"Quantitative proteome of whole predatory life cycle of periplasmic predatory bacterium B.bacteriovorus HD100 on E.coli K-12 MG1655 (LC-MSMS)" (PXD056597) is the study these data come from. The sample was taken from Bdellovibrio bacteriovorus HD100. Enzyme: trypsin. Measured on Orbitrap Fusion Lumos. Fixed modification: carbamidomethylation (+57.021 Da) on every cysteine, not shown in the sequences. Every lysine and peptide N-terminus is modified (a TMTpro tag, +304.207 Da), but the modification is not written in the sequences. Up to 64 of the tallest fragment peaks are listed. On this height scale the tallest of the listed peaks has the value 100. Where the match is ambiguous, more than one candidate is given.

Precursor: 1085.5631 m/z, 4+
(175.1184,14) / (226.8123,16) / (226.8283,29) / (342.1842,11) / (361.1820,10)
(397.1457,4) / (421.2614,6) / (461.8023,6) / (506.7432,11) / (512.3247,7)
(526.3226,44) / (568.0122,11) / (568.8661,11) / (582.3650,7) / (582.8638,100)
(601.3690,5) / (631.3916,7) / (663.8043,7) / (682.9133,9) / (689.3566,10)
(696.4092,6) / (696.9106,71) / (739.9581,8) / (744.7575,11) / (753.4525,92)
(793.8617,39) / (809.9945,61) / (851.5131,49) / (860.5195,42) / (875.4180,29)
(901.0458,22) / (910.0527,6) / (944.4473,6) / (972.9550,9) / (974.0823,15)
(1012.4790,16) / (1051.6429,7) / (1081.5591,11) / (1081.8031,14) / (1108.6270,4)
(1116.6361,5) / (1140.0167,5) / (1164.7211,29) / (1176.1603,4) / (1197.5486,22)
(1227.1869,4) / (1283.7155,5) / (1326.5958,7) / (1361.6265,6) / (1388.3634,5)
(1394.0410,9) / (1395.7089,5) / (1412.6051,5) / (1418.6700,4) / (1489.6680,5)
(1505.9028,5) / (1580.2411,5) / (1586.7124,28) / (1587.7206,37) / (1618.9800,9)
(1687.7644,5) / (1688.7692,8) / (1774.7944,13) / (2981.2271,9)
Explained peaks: {"175.1184": "y1", "361.1820": "y3", "689.3566": "y6", "875.4180": "y8", "1012.4790": "y9", "506.7432": "y9++", "1197.5486": "y11", "1326.5958": "y12", "663.8043": "y12++", "1489.6680": "y13", "1586.7124": "y14", "793.8617": "y14++", "1687.7644": "y15", "1774.7944": "y16", "944.4473": "y17++", "972.9550": "y18++", "1140.0167": "y21++", "461.8023": "b3++", "1051.6429": "b4", "526.3226": "b4++", "1164.7211": "b5", "582.8638": "b5++", "631.3916": "b6++", "696.9106": "b7++", "1505.9028": "b8", "753.4525": "b8++", "1618.9800": "b9", "809.9945": "b9++", "860.5195": "b10++", "910.0527": "b11++", "974.0823": "b12++", "1116.6361": "b15++", "851.5131": "b10-H2O++", "901.0458": "b11-H2O++", "342.1842": "internal LPM", "1587.7206": "y14 13C", "1688.7692": "y15 13C"}
What it could be: {"KGQELPMLITVQNNGYGISTPYEGQHGETNIADR": "99%"}
Elemental formula: C176[13C]14H302N48[15N]4O61S
Monoisotopic mass: 4338.2200 Da
Cleavages seen: 25 of 33
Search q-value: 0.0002
Protein: 2-oxoisovalerate dehydrogenase subunit alpha (Bd0972, Q6MP90)
Residues: 215-248
Neutral mass: 4338.223 Da
Order not fixed by the main ion series: K1-Q3, N14-G15, G24-Q25, G27-E28, T29-I31, A32-D33